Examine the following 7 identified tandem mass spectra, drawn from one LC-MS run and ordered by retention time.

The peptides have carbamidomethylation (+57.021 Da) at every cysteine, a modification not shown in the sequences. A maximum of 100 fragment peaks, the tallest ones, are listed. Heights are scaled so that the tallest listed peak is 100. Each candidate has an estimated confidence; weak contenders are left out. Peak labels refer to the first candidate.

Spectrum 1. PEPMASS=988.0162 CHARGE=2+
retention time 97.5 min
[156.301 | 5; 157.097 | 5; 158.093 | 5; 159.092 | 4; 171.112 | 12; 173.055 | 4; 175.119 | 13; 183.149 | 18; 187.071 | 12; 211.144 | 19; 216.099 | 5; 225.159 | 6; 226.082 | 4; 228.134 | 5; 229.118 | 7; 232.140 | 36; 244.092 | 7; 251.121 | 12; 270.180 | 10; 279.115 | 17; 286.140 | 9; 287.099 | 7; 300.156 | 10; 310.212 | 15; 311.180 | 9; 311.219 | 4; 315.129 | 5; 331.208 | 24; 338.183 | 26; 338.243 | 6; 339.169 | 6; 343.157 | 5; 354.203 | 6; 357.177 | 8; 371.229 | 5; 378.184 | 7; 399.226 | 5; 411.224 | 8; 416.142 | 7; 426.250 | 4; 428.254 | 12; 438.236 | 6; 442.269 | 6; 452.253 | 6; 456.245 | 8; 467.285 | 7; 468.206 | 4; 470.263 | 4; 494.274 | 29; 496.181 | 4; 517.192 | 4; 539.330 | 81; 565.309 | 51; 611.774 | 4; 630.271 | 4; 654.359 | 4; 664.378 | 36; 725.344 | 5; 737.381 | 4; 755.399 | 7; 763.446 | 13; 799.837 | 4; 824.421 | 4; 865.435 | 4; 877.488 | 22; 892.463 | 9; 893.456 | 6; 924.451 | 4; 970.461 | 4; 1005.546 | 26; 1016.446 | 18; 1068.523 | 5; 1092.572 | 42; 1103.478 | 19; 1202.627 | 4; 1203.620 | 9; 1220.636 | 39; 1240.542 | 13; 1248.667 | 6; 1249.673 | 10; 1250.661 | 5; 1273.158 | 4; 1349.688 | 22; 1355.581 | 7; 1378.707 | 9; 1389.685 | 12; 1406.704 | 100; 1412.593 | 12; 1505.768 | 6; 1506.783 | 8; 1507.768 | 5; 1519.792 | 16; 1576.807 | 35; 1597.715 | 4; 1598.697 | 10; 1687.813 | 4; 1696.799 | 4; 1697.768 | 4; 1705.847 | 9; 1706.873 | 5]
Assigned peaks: y1 (175.119), y2 (232.140), y3 (331.208), y4 (494.274), y5 (565.309), y6 (664.378), y7 (763.446), y8 (877.488), y9 (1005.546), y10 (1092.572), y11 (1220.636), y12 (1349.688), y13 (1406.704), y14 (1519.792), y15 (1576.807), y16 (1705.847), b2 (171.112), b3 (270.180), b4 (399.226), b5 (456.245), b8 (755.399), y1-NH3 (158.093), y11-H2O (1202.627), y11-NH3 (1203.620), y13-NH3 (1389.685), b5-H2O (438.236), b8-H2O (737.381), b9-H2O (865.435), a4 (371.229), internal GV (157.097), internal EG (187.071), internal QS (216.099), internal GLG (228.134), internal VE (229.118), internal GVE (286.140), internal EGL (300.156), internal GEQ (315.129), internal EGLG (357.177)
Peptide: LGVEGLGEQSQNVVAYVGR, very high
Matched intensity: 55%
Source protein: Fumarylacetoacetate hydrolase family protein (Rmet_0020, Q1LSH0)
Precursor neutral mass: 1974.018 Da

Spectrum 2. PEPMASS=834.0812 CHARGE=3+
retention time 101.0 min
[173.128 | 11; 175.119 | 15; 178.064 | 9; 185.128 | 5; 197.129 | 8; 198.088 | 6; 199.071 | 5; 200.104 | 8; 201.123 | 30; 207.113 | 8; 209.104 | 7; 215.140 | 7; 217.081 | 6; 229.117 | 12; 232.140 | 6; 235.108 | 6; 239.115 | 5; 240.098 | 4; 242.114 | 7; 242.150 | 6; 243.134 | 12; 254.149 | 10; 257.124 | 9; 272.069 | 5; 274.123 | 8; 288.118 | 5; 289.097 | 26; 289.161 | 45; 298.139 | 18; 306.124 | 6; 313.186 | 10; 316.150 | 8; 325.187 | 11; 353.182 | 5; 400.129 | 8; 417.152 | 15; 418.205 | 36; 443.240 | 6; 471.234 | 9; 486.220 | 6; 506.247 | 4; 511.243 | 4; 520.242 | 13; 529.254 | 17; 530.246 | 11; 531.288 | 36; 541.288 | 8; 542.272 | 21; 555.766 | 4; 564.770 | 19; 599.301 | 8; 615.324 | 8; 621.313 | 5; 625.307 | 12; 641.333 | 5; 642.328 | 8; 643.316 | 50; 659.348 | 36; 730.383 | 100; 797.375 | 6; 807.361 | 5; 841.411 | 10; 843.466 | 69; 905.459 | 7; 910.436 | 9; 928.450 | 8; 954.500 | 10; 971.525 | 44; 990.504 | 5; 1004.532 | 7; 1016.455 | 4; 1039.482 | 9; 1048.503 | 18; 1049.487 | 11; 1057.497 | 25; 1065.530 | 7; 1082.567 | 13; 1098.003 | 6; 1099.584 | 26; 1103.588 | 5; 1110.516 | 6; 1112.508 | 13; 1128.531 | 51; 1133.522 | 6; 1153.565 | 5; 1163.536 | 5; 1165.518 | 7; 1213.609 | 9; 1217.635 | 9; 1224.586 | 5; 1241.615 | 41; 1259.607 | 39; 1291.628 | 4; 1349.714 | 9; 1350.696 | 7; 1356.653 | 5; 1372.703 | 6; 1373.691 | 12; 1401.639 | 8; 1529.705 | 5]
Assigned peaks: y1 (175.119), y2 (232.140), y3 (289.161), y4 (418.205), y5 (531.288), y6 (659.348), y7 (730.383), y8 (843.466), y9 (971.525), y10 (1099.584), y11 (1259.607), y12 (1372.703), b4 (471.234), b5 (542.272), b6 (643.316), b8 (841.411), b9 (928.450), b10 (1057.497), b10++ (529.254), b11 (1128.531), b11++ (564.770), b12 (1241.615), b12++ (621.313), b13 (1401.639), b14 (1529.705), y6-H2O (641.333), y9-NH3 (954.500), y10-NH3 (1082.567), y10-H2O++ (541.288), b6-H2O (625.307), b9-H2O (910.436), b10-H2O (1039.482), b10-H2O++ (520.242), b11-H2O (1110.516), b11-H2O++ (555.766), a4 (443.240), a6 (615.324), internal AL (185.128), internal SE-H2O (199.071), internal AQ (200.104), internal HA (209.104), internal IE-CO (215.140), internal SE (217.081), internal QL (242.150), internal IE (243.134), internal QQ (257.124), internal LC (274.123), internal SEA (288.118), internal CQ (289.097), internal QLA (313.186), internal CQQ (417.152), internal PTSEA (486.220), internal PTSEAL (599.301)
Peptide: YGLHATPTSEALCQQLAQIEGGR, very high
Matched intensity: 72%
Source protein: Cystathionine beta-lyase, PLP-dependent (metC, Q1LNM9)
Precursor neutral mass: 2499.222 Da

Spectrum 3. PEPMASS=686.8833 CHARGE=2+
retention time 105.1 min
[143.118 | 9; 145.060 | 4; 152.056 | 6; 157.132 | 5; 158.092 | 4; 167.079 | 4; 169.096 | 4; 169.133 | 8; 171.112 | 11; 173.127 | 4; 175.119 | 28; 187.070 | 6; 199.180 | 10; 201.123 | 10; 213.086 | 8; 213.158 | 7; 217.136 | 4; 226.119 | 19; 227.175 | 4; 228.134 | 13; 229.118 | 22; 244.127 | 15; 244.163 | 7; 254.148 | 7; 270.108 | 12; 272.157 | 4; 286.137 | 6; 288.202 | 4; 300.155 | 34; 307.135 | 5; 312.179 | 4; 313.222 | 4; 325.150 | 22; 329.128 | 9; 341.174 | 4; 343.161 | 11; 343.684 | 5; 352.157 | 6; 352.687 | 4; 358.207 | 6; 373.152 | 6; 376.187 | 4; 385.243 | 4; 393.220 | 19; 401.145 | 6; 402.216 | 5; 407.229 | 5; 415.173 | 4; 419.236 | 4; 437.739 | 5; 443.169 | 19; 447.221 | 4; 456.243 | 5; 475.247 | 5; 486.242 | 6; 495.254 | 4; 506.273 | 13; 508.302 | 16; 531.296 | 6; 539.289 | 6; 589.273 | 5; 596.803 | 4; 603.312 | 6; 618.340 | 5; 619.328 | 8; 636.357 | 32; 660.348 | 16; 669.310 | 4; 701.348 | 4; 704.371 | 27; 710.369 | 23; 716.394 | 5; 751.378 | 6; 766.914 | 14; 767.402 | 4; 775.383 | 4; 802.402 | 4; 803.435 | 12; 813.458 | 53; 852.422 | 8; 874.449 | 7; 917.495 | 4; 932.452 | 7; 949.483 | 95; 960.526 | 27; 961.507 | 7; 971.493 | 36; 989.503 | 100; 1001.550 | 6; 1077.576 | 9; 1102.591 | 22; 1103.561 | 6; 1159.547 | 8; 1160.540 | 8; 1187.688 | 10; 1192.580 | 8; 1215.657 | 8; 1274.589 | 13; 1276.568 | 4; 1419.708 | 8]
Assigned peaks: y1 (175.119), y9 (813.458), y9++ (407.229), y10 (960.526), b2 (229.118), b3 (300.155), y1-NH3 (158.092), a2 (201.123), a3 (272.157)
Peptide: IDAIFPLGAAAGTR, very high
Matched intensity: 16%
Source protein: Aldo/keto reductase (Rmet_3528, Q1LHH6)
Precursor neutral mass: 1371.752 Da
Probable co-eluting peptide: RYVSPTVADLLIGGLDKPTDQPVHR/4 at m/z 687.63, with y2 (312.179), b4 (506.273), y4 (508.302), y5 (636.357), b6 (704.371), b7 (803.435), y8 (949.483), b9 (989.503), y9 (1077.576), b10 (1102.591)

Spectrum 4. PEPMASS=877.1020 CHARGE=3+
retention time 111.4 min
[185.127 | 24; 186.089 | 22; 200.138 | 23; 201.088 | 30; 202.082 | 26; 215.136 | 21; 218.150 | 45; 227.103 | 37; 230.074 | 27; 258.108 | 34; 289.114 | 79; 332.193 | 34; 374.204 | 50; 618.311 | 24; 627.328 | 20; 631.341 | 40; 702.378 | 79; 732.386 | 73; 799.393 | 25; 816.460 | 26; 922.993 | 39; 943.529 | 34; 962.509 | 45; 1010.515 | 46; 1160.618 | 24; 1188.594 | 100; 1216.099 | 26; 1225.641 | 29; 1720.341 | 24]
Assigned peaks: y6 (732.386), y8 (962.509), y10 (1188.594), b2 (201.088), b9 (1010.515), b11++ (627.328), b11-H2O++ (618.311)
Peptide: AEEVRPQVTWGTSPEMVISIEDR, high
Matched intensity: 31%
Source protein: 3-isopropylmalate dehydratase large subunit (leuC, Q1LKH4)
Precursor neutral mass: 2628.284 Da

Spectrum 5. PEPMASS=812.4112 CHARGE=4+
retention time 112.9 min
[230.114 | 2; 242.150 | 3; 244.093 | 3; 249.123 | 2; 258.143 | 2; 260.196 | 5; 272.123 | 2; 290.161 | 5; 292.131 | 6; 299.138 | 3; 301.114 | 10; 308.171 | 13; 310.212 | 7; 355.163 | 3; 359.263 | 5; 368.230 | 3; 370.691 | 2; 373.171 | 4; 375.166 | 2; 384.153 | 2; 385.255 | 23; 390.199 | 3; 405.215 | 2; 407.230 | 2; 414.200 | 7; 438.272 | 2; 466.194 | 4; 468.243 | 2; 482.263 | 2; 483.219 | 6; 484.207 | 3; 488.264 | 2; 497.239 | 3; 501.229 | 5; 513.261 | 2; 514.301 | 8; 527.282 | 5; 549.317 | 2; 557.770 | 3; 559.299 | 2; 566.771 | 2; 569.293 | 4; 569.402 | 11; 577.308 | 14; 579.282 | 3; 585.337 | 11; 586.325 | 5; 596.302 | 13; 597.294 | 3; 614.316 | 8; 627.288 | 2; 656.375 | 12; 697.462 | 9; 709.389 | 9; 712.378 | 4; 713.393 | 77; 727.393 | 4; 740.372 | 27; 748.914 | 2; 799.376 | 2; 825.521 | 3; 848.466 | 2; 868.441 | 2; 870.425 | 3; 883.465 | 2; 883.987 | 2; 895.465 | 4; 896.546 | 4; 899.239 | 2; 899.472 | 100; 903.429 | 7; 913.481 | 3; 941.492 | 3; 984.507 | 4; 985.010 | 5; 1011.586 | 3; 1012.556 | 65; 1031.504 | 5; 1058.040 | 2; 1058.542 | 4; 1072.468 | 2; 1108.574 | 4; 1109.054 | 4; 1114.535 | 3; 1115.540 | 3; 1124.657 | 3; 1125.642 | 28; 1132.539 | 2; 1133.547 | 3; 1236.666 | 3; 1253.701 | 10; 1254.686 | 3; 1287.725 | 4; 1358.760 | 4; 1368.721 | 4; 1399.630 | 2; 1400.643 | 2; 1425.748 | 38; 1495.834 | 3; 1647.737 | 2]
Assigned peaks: y2 (260.196), y3 (359.263), y5 (569.402), y7 (697.462), y8 (825.521), y9 (896.546), y10 (1011.586), y11 (1124.657), y12 (1287.725), y13 (1358.760), y14 (1495.834), y20++ (984.507), y21++ (1058.040), y22++ (1108.574), b3 (308.171), b6 (577.308), b7 (740.372), b7++ (370.691), b8 (903.429), b9 (1031.504), b10 (1132.539), b10++ (566.771), b3-H2O (290.161), b5-H2O (488.264), b6-H2O (559.299), b10-H2O (1114.535), b10-H2O++ (557.770), a6 (549.317), a7 (712.378), internal PIV (310.212), y20++ isotope (985.010), y21++ isotope (1058.542), b10-H2O isotope (1115.540), b10 isotope (1133.547)
Peptide: HGIPTAYYQTFSDAAGAHAYIDAQGAPIVIK, very high
Matched intensity: 24%
Source protein: Phosphoribosylamine--glycine ligase (purD, Q1LQA6)
Precursor neutral mass: 3245.616 Da

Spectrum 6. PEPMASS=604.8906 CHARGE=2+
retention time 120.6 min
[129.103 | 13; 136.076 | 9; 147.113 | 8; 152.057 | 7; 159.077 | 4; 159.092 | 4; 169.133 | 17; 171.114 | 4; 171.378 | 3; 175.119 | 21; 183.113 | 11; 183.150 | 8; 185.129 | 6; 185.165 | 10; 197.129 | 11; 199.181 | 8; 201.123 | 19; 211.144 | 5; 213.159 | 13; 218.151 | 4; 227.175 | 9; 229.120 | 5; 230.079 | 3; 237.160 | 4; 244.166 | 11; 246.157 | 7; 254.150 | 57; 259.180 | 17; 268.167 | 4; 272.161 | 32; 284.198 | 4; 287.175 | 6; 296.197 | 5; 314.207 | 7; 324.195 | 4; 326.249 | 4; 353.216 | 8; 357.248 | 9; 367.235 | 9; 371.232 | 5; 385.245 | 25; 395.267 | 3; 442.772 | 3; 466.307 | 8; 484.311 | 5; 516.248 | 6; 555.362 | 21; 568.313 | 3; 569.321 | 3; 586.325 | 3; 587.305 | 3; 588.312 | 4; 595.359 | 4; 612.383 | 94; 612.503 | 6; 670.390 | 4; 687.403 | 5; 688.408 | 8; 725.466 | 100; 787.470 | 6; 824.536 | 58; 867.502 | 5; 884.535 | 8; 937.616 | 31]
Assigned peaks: y1 (175.119), y2 (246.157), y5 (555.362), y6 (612.383), y7 (725.466), y8 (824.536), y9 (937.616), b2 (159.077), b3 (272.161), b4 (385.245), b5 (484.311), y6-NH3 (595.359), b3-H2O (254.150), b4-H2O (367.235), b5-H2O (466.307), a3 (244.166), a4 (357.248), internal LG (171.114), internal SI-H2O (183.113), internal PL-CO (183.150), internal LV-CO (185.165), internal IL-CO (199.181), internal SI (201.123), internal PL (211.144), internal LV (213.159), internal IL (227.175), internal LGP (268.167), internal LVA (284.198), internal SIL-H2O (296.197), internal SIL (314.207)
Peptide: ASILVLGPLVAR, very high
Matched intensity: 74%
Source protein: UDP-N-acetylglucosamine 1-carboxyvinyltransferase (murA, Q1LIA4)
Precursor neutral mass: 1207.767 Da

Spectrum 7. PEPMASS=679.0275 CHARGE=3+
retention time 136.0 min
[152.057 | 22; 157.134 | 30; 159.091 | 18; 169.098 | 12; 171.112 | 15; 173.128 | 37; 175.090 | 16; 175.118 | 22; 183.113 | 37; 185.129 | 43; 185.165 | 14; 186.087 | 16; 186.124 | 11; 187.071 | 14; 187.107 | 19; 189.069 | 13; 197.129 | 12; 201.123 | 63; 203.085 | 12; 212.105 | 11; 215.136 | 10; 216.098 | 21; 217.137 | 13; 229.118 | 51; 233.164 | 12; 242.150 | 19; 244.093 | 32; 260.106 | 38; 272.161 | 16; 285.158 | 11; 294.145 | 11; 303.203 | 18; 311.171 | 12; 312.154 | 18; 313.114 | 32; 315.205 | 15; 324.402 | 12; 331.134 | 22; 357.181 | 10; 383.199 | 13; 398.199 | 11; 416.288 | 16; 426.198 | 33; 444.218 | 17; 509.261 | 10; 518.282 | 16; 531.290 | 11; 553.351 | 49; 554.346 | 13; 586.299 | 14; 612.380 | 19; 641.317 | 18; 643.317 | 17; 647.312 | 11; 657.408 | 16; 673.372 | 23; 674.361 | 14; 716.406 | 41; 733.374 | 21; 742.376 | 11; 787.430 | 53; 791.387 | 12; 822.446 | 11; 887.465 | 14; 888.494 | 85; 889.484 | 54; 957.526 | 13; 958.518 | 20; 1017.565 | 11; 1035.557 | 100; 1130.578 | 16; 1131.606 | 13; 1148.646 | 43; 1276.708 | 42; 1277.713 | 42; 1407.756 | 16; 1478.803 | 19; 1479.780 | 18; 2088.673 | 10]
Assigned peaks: y3 (303.203), y4 (416.288), y5 (553.351), y6 (716.406), y8 (888.494), y9 (1035.557), y9++ (518.282), y10 (1148.646), y12 (1276.708), y13 (1407.756), y14 (1478.803), b2 (229.118), b3 (357.181), b4 (444.218), y9-H2O (1017.565), y10-NH3 (1131.606), y15-H2O++ (787.430), b4-H2O (426.198), a2 (201.123), internal GAL (242.150), internal AMG (260.106), internal SIA (272.161), y12 isotope (1277.713)
Peptide: IDQSIAMGALFTAYHLGVK, very high
Matched intensity: 45%
Source protein: Pyruvate kinase (pykA1, Q1LR38)
Precursor neutral mass: 2034.061 Da

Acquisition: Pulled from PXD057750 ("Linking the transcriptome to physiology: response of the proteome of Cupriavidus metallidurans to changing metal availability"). Taxonomy: Cupriavidus metallidurans CH34. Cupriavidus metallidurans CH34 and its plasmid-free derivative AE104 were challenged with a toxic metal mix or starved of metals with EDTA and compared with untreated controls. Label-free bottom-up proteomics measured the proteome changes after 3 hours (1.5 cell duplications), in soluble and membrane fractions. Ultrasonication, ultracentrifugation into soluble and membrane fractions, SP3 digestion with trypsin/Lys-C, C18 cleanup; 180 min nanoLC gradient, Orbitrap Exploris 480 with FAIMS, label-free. The sample: medium: Tris-buffered mineral salt medium with sodium gluconate. enzyme=trypsin. Setup: Orbitrap Exploris 480, HCD.